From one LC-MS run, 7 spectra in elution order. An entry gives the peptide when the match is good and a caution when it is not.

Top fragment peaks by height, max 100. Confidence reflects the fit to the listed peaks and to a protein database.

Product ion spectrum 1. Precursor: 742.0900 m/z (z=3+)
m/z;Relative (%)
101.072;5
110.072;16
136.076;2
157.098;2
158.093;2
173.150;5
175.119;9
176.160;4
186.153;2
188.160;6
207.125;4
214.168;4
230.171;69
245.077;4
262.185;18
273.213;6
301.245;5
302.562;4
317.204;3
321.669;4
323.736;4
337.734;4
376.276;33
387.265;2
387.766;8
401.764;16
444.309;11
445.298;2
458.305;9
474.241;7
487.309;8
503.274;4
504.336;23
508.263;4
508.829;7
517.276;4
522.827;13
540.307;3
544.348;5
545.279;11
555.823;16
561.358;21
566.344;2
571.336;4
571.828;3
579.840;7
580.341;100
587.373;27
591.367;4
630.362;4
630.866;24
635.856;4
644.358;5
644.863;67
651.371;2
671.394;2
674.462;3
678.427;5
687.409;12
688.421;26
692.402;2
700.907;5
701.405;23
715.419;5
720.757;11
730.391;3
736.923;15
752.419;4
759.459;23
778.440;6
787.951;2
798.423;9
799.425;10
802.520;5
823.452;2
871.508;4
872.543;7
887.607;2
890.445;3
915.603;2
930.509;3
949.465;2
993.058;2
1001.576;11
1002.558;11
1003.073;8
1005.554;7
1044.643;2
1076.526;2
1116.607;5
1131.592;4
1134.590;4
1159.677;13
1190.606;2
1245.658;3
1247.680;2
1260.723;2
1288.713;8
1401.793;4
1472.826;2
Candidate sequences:
* [TMT6plex]-SK[TMT6plex]QLEDELATM[Oxidation]QK[TMT6plex]	0.99
Matched intensity: 61%
Source protein: Tropomyosin alpha-3 chain (Tpm3, P21107)
Annotation:
| m/z | ion |
|---|---|
| 101.072 | imm. Q |
| 230.171 | intact tag |
| 245.077 | int(ED) |
| 317.204 | b1 |
| 337.734 | b2++ |
| 376.276 | y1 |
| 401.764 | b3++ |
| 458.305 | b4++ |
| 487.309 | y2-NH3 |
| 504.336 | y2 |
| 522.827 | b5++ |
| 571.336 | b6-H2O++ |
| 571.828 | b6-NH3++ |
| 580.341 | b6++ |
| 587.373 | y3-CH4SO |
| 635.856 | b7-H2O++ |
| 644.863 | b7++ |
| 651.371 | y3 |
| 674.462 | b2 |
| 688.421 | y4-CH4SO |
| 692.402 | b8-H2O++ |
| 701.405 | b8++ |
| 720.757 | precursor-CH4SO+++ |
| 736.923 | b9++ |
| 752.419 | y4 |
| 759.459 | y5-CH4SO |
| 778.440 | b10-H2O++ |
| 802.520 | b3 |
| 823.452 | y5 |
| 872.543 | y6-CH4SO |
| 887.607 | a4 |
| 915.603 | b4 |
| 1044.643 | b5 |
| 1116.607 | y8-CH4SO |
| 1159.677 | b6 |
| 1245.658 | y9-CH4SO |
| 1260.723 | a7 |
| 1288.713 | b7 |
| 1401.793 | b8 |
| 1472.826 | b9 |

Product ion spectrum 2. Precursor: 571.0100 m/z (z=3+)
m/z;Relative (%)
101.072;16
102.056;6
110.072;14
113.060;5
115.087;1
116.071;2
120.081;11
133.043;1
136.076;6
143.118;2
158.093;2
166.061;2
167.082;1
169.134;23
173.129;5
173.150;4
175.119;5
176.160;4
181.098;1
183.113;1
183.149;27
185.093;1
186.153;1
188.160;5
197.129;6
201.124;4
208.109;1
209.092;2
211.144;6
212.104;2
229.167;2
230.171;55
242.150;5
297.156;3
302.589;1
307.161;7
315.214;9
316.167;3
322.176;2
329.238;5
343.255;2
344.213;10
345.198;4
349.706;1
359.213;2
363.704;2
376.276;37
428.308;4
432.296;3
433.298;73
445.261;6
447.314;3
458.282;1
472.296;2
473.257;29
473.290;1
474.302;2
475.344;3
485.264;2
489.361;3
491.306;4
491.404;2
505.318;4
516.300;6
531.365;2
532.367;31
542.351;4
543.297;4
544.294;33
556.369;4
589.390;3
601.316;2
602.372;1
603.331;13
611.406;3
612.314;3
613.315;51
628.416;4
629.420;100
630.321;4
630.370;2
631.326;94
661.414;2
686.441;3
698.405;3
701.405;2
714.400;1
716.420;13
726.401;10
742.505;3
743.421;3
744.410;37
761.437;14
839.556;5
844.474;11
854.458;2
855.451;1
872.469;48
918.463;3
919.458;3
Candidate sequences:
* [TMT6plex]-NEASLQPLPVGK[TMT6plex]	0.99
Matched intensity: 78%
Source protein: Xin actin-binding repeat-containing protein 2 (Xirp2, Q4U4S6)
Annotation:
| m/z | ion |
|---|---|
| 101.072 | imm. Q |
| 102.056 | imm. E |
| 169.134 | int(PV-CO) |
| 173.129 | int(SL-CO) |
| 183.113 | int(SL-H2O) |
| 183.149 | int(PL-CO) |
| 197.129 | int(PV) |
| 201.124 | int(SL) |
| 211.144 | int(PL) |
| 230.171 | intact tag |
| 242.150 | int(LQ) |
| 315.214 | y4++ |
| 344.213 | b1 |
| 376.276 | y1 |
| 433.298 | y2 |
| 445.261 | a2 |
| 473.257 | b2 |
| 516.300 | a3 |
| 532.367 | y3 |
| 544.294 | b3 |
| 603.331 | a4 |
| 611.406 | y4-H2O |
| 613.315 | b4-H2O |
| 629.420 | y4 |
| 631.326 | b4 |
| 716.420 | a5 |
| 726.401 | b5-H2O |
| 742.505 | y5 |
| 744.410 | b5 |
| 839.556 | y6 |
| 844.474 | a6 |
| 854.458 | b6-H2O |
| 855.451 | b6-NH3 |
| 872.469 | b6 |

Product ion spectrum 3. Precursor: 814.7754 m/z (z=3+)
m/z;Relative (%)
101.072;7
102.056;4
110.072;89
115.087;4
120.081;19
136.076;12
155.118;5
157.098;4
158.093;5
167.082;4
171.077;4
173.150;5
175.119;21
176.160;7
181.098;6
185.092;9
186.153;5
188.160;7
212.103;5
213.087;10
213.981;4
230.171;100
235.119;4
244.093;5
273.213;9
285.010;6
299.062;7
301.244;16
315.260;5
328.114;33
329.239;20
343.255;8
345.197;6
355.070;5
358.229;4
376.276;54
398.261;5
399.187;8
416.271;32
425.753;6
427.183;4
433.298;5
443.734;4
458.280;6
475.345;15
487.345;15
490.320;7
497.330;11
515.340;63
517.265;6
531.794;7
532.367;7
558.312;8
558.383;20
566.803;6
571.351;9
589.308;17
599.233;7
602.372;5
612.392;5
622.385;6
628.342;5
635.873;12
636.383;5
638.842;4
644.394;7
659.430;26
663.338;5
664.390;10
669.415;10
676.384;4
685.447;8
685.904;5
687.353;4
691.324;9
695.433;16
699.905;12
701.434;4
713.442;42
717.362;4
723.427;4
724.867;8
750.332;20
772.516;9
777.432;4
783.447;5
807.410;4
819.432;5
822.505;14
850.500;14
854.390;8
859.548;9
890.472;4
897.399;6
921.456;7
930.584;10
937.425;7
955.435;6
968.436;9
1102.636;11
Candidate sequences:
* [TMT6plex]-VSVPTHPDDVGDASLTM[Oxidation]VK[TMT6plex]	0.99
Matched intensity: 61%
Source protein: Versican core protein (Vcan, Q62059)
Annotation:
| m/z | ion |
|---|---|
| 110.072 | imm. H |
| 230.171 | intact tag |
| 244.093 | int(GDA) |
| 301.244 | a1 |
| 328.114 | int(PDD) |
| 329.239 | b1 |
| 376.276 | y1 |
| 398.261 | b2-H2O |
| 416.271 | b2 |
| 425.753 | b6++ |
| 427.183 | int(PDDV) |
| 475.345 | y2 |
| 487.345 | a3 |
| 497.330 | b3-H2O |
| 515.340 | b3 |
| 531.794 | b8++ |
| 558.383 | y3-CH4SO |
| 589.308 | b9++ |
| 599.233 | int(PDDVGD) |
| 612.392 | b4 |
| 622.385 | y3 |
| 638.842 | b10++ |
| 659.430 | y4-CH4SO |
| 685.447 | a5 |
| 695.433 | b5-H2O |
| 713.442 | b5 |
| 723.427 | y4 |
| 724.867 | b12++ |
| 772.516 | y5-CH4SO |
| 822.505 | a6 |
| 850.500 | b6 |
| 859.548 | y6-CH4SO |
| 930.584 | y7-CH4SO |
| 1102.636 | y9-CH4SO |

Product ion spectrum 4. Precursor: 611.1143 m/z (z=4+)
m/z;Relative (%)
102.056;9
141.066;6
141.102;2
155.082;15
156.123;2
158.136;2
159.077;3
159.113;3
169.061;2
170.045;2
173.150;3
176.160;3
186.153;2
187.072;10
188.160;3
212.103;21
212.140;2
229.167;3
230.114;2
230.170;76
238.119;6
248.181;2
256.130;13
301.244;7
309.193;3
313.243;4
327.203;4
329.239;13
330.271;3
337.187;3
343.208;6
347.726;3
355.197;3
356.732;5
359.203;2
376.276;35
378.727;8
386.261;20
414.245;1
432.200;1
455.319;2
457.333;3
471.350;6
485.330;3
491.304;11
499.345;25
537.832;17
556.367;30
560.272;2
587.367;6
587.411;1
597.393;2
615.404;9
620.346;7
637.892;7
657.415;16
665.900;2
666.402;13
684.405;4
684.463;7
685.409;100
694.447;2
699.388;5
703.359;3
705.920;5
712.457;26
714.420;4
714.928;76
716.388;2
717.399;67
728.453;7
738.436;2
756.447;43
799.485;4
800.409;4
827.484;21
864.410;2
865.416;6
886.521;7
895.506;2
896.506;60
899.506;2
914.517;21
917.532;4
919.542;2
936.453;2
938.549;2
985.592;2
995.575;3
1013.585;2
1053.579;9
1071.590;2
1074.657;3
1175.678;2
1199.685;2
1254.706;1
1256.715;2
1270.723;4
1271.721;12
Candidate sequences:
* [TMT6plex]-VGLGEAASVPGTVK[TMT6plex]PEDK[TMT6plex]	0.99
Matched intensity: 84%
Source protein: Titin (Ttn, A2ASS6)
Annotation:
| m/z | ion |
|---|---|
| 102.056 | imm. E |
| 141.066 | int(AS-H2O) |
| 155.082 | int(PG) |
| 159.077 | int(AS) |
| 169.061 | int(GE-H2O) |
| 187.072 | int(GE) |
| 212.103 | int(AAS-H2O) |
| 230.114 | int(AAS) |
| 230.170 | intact tag |
| 238.119 | int(PGT-H2O) |
| 256.130 | int(PGT) |
| 301.244 | a1 |
| 329.239 | b1 |
| 355.197 | int(ASVP) |
| 359.203 | y4++ |
| 376.276 | y1 |
| 386.261 | b2 |
| 455.319 | int(K[TMT6plex]P) |
| 457.333 | int(VK[TMT6plex]) |
| 471.350 | a3 |
| 491.304 | y2 |
| 499.345 | b3 |
| 537.832 | y5++ |
| 556.367 | b4 |
| 587.367 | y6++ |
| 615.404 | int(GTVK[TMT6plex]) |
| 620.346 | y3 |
| 637.892 | y7++ |
| 657.415 | a5 |
| 666.402 | y8++ |
| 685.409 | b5 |
| 699.388 | y4-H2O |
| 705.920 | y9-H2O++ |
| 712.457 | int(PGTVK[TMT6plex]) |
| 714.928 | y9++ |
| 717.399 | y4 |
| 728.453 | a6 |
| 738.436 | b6-H2O |
| 756.447 | b6 |
| 799.485 | a7 |
| 827.484 | b7 |
| 886.521 | a8 |
| 896.506 | b8-H2O |
| 914.517 | b8 |
| 985.592 | a9 |
| 995.575 | b9-H2O |
| 1013.585 | b9 |
| 1074.657 | y5 |

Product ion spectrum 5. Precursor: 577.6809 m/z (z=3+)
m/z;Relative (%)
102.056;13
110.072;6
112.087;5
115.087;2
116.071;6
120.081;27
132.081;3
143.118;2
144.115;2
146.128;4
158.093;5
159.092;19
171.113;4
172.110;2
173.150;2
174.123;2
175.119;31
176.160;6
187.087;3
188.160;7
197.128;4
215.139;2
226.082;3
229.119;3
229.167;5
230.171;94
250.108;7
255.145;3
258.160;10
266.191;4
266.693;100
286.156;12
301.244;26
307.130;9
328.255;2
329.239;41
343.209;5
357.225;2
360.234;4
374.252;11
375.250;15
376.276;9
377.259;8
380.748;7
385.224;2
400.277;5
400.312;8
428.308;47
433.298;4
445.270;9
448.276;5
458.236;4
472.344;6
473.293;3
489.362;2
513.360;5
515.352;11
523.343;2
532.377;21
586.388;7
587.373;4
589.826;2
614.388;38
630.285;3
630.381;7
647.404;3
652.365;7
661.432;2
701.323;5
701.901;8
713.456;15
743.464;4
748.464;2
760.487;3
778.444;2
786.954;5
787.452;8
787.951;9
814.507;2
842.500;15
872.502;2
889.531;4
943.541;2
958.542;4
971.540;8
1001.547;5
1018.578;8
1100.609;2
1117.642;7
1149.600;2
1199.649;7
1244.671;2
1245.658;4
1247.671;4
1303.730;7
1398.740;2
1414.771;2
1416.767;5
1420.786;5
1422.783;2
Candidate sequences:
* [TMT6plex]-VVWVEEIDK[TMT6plex]R	0.50
* [TMT6plex]-VVWVEELDK[TMT6plex]R	0.50
Leucine and isoleucine cannot be told apart here.
Annotation for the first candidate:
| m/z | ion |
|---|---|
| 102.056 | imm. E |
| 112.087 | imm. R-NH3 |
| 158.093 | y1-NH3 |
| 159.092 | imm. W |
| 175.119 | y1 |
| 229.119 | int(VE) |
| 230.171 | intact tag |
| 258.160 | int(VW-CO) |
| 266.693 | y2++ |
| 286.156 | int(VW) |
| 301.244 | a1 |
| 329.239 | b1 |
| 380.748 | y4++ |
| 385.224 | int(VWV) |
| 400.312 | a2 |
| 428.308 | b2 |
| 445.270 | y5++ |
| 473.293 | int(DK[TMT6plex]) |
| 515.352 | y2-NH3 |
| 532.377 | y2 |
| 586.388 | a3 |
| 614.388 | b3 |
| 630.381 | y3-NH3 |
| 647.404 | y3 |
| 652.365 | y8++ |
| 701.901 | y9++ |
| 713.456 | b4 |
| 743.464 | y4-NH3 |
| 760.487 | y4 |
| 814.507 | a5 |
| 842.500 | b5 |
| 872.502 | y5-NH3 |
| 889.531 | y5 |
| 943.541 | a6 |
| 971.540 | b6 |
| 1001.547 | y6-NH3 |
| 1018.578 | y6 |
| 1100.609 | y7-NH3 |
| 1117.642 | y7 |
| 1199.649 | b8 |
| 1303.730 | y8 |

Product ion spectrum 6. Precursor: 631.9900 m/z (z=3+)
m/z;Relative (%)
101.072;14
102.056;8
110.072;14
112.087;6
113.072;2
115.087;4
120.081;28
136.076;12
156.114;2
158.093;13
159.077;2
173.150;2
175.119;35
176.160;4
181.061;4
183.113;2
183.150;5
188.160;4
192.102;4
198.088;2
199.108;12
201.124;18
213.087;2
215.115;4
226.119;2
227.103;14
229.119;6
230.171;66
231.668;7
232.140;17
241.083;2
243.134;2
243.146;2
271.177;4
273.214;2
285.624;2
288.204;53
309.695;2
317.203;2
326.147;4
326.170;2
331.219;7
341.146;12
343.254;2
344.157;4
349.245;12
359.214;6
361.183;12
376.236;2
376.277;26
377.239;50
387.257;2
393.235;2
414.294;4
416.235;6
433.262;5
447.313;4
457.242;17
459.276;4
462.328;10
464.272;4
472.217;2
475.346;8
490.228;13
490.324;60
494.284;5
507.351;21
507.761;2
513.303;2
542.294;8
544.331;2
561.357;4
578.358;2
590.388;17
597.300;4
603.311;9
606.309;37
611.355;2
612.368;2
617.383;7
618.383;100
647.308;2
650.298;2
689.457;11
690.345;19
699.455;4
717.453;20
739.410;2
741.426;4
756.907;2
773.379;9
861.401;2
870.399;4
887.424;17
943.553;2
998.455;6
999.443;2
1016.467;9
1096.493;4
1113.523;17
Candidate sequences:
* [TMT6plex]-FIQVPENM[Oxidation]SIEEGR	0.90
Matched intensity: 63%
Source protein: Myotilin (Myot, Q9JIF9)
Annotation:
| m/z | ion |
|---|---|
| 101.072 | imm. Q |
| 102.056 | imm. E |
| 112.087 | imm. R-NH3 |
| 120.081 | imm. F |
| 158.093 | y1-NH3 |
| 175.119 | y1 |
| 183.113 | int(SI-H2O) |
| 199.108 | int(PE-CO) |
| 201.124 | int(SI) |
| 215.115 | y2-NH3 |
| 227.103 | int(PE) |
| 230.171 | intact tag |
| 232.140 | y2 |
| 243.134 | int(IE) |
| 326.170 | int(VPE) |
| 341.146 | int(PEN) |
| 344.157 | y3-NH3 |
| 349.245 | a1 |
| 361.183 | y3 |
| 377.239 | b1 |
| 462.328 | a2 |
| 472.217 | y4-H2O |
| 490.228 | y4 |
| 490.324 | b2 |
| 590.388 | a3 |
| 603.311 | y5 |
| 618.383 | b3 |
| 689.457 | a4 |
| 690.345 | y6 |
| 717.453 | b4 |
| 773.379 | y7-CH4SO |
| 887.424 | y8-CH4SO |
| 943.553 | b6 |
| 1016.467 | y9-CH4SO |
| 1113.523 | y10-CH4SO |

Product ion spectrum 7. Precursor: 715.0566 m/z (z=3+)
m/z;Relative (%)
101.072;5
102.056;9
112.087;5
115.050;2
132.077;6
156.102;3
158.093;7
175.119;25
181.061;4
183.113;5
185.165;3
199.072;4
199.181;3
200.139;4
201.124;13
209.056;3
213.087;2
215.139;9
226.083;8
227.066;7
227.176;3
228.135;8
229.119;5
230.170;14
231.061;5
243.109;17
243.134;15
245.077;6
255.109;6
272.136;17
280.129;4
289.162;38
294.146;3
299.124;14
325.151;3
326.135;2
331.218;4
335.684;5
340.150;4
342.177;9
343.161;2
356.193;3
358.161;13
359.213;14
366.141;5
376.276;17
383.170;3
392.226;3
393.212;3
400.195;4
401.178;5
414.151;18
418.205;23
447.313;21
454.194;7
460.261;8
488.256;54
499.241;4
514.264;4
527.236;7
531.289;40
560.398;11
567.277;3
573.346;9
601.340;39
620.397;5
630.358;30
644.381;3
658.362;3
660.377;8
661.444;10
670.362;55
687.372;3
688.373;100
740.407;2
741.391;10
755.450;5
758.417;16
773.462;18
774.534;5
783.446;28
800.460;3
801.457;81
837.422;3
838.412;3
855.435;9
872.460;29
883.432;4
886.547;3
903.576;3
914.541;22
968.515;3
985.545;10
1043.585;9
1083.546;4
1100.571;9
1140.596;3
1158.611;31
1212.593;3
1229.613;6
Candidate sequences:
* [TMT6plex]-EEISLLEDLNQVIENR	0.99
Matched intensity: 80%
Source protein: Sarcalumenin (Srl, Q7TQ48)
Annotation:
| m/z | ion |
|---|---|
| 101.072 | imm. Q |
| 102.056 | imm. E |
| 112.087 | imm. R-NH3 |
| 158.093 | y1-NH3 |
| 175.119 | y1 |
| 183.113 | int(IS-H2O) |
| 199.181 | int(LL-CO) |
| 200.139 | int(LN-CO) |
| 201.124 | int(IS) |
| 215.139 | int(EI-CO) |
| 227.066 | int(ED-H2O) |
| 227.176 | int(LL) |
| 228.135 | int(LN) |
| 229.119 | int(DL) |
| 230.170 | intact tag |
| 243.109 | int(NQ) |
| 243.134 | int(EI) |
| 245.077 | int(ED) |
| 272.136 | y2-NH3 |
| 289.162 | y2 |
| 331.218 | a1 |
| 340.150 | int(LED-H2O) |
| 342.177 | int(NQV) |
| 343.161 | int(DLN) |
| 356.193 | int(LNQ) |
| 358.161 | int(LED) |
| 359.213 | b1 |
| 400.195 | y3-H2O |
| 401.178 | y3-NH3 |
| 418.205 | y3 |
| 460.261 | a2 |
| 488.256 | b2 |
| 514.264 | y4-NH3 |
| 531.289 | y4 |
| 573.346 | a3 |
| 601.340 | b3 |
| 630.358 | y5 |
| 660.377 | a4 |
| 670.362 | b4-H2O |
| 688.373 | b4 |
| 740.407 | y6-H2O |
| 741.391 | y6-NH3 |
| 758.417 | y6 |
| 773.462 | a5 |
| 783.446 | b5-H2O |
| 801.457 | b5 |
| 855.435 | y7-NH3 |
| 872.460 | y7 |
| 886.547 | a6 |
| 914.541 | b6 |
| 968.515 | y8-NH3 |
| 985.545 | y8 |
| 1043.585 | b7 |
| 1083.546 | y9-NH3 |
| 1100.571 | y9 |
| 1140.596 | b8-H2O |
| 1158.611 | b8 |
| 1212.593 | y10-NH3 |
| 1229.613 | y10 |

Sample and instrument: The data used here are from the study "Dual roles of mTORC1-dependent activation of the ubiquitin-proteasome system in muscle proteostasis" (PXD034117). Material from Mus musculus was analysed. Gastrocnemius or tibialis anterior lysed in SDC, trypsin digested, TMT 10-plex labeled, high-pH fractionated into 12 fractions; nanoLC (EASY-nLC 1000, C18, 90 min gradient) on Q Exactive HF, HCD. Sample conditions: material: skeletal muscle. Peptides were generated by digestion with trypsin. Data acquired on Q Exactive HF.